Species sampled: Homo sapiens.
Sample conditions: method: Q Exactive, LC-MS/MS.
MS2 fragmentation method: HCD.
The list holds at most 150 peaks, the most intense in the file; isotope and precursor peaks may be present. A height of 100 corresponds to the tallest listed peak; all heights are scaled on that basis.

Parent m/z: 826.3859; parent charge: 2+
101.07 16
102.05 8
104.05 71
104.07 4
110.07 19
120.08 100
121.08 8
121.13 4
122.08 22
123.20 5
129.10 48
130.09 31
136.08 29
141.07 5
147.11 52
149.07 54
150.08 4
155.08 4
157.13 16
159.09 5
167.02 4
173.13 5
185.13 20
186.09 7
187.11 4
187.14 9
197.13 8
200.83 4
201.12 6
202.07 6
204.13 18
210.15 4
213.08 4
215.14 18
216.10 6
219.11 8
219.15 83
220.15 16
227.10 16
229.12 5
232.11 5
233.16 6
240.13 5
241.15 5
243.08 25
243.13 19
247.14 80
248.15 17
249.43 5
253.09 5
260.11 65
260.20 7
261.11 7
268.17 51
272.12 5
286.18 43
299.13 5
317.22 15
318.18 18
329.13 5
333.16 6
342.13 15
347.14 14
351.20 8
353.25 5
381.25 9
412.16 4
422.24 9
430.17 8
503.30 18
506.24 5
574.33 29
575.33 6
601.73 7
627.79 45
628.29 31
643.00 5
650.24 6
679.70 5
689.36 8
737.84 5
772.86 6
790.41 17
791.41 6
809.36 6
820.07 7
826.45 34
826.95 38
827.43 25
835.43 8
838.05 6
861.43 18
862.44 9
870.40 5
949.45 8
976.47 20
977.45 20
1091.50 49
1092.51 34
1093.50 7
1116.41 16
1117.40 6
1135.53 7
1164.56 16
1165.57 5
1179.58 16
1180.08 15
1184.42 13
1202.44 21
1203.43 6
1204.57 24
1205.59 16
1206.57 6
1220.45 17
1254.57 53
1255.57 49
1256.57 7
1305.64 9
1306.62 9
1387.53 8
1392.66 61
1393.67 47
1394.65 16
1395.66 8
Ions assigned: 147.11 [y(1) +K]; 260.20 [y(2) +I]; 317.22 [y(3) +G]; 503.30 [y(4) +W]; 574.33 [y(5) +A]; 689.36 [y(6) +D]; 790.41 [y(7) +T]; 976.47 [y(9) +DA]; 1091.50 [y(10) +D]; 1204.57 [y(11) +L]; 1305.64 [y(12) +T]; 1392.66 [y(13) +S]; 260.11 [b(2) +MQ]; 347.14 [b(3) +S]; 129.10 [y(1)-H2O]; 130.09 [y(1)-NH3]; 243.08 [b(2)-NH3]; 329.13 [b(3)-H2O]; 430.17 [b(4)-H2O]; 232.11 [a(2)]; 101.07 [Imm-Q]; 104.05 [Imm-M]; 159.09 [Imm-W]; 261.11 [b(2)+i]; 791.41 [y(7)+i]; 1092.51 [y(10)+i]; 1393.67 [y(13)+i]
Best candidate: MQSTLDDATDAWGIK
How sure: confident, 99%
Mods: none
Molecular formula: C70H110N18O26S
Precursor error: +0.8 ppm
Intensity explained: 32%
Protein's organism: Homo sapiens
Observed mass: 1650.757 Da